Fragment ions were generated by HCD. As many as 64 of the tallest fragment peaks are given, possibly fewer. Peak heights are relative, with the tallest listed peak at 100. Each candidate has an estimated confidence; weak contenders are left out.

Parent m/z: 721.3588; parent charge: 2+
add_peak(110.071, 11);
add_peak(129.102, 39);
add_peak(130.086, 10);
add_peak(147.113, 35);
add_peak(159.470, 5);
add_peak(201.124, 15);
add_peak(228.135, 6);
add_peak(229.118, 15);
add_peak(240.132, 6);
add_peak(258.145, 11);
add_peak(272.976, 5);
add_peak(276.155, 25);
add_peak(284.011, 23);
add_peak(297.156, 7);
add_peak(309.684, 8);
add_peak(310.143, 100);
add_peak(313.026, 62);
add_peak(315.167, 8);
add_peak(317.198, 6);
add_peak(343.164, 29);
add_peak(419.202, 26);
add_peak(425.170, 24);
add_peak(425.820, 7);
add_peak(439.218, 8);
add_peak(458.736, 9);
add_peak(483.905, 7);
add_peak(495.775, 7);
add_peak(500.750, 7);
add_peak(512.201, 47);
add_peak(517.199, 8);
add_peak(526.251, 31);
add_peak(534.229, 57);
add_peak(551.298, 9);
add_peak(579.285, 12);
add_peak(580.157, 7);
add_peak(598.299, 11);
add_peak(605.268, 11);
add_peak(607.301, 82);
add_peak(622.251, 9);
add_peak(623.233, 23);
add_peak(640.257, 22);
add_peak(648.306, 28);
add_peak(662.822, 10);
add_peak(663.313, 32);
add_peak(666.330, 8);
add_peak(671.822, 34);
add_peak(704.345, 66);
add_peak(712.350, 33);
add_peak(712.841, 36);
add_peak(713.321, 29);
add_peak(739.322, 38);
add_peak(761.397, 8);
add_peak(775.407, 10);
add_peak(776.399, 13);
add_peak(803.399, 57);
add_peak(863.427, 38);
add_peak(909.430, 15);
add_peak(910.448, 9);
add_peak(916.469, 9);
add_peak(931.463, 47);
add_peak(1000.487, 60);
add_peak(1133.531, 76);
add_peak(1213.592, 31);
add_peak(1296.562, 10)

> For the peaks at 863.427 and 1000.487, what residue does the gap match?
Subtraction gives 137.060, which matches the residue mass of histidine (H) (137.059).

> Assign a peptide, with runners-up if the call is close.
VEGGVHSLHSYEK (firm, 99%)

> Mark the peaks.
y1 +K at 147.113, y2 +E at 276.155, y3 +Y at 439.218, y4 +S at 526.251, y5 +H at 663.313, y6 +L at 776.399, y7 +S at 863.427, y8 +H at 1000.487, y8 2+ at 500.750, y11 +GGV at 1213.592, y11 2+ at 607.301, y12 2+ +E at 671.822, b2 +VE at 229.118, b4 +GG at 343.164, b6 +VH at 579.285, b7 +S at 666.330, b9 +LH at 916.469, b9 2+ at 458.736, b12 2+ +SYE at 648.306, y1-H2O at 129.102, y1-NH3 at 130.086, y11-H2O 2+ at 598.299, y12-H2O 2+ at 662.822, b8-H2O at 761.397, a2 at 201.124, a3 at 258.145, a4 at 315.167, a6 at 551.298, precursor-H2O 2+ at 712.350, precursor-NH3 2+ at 712.841, imm. H at 110.071

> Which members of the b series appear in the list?
b2, b4, b6, b7, b9 and b12.

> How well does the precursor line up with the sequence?
That is an error of +2.3 ppm, since the calculated m/z is 721.3571.

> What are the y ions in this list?
y1, y2, y3, y4, y5, y6, y7, y8, y11 and y12.

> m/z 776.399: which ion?
m/z 776.399: y6, the last 6 residues (LHSYEK), charge 1+.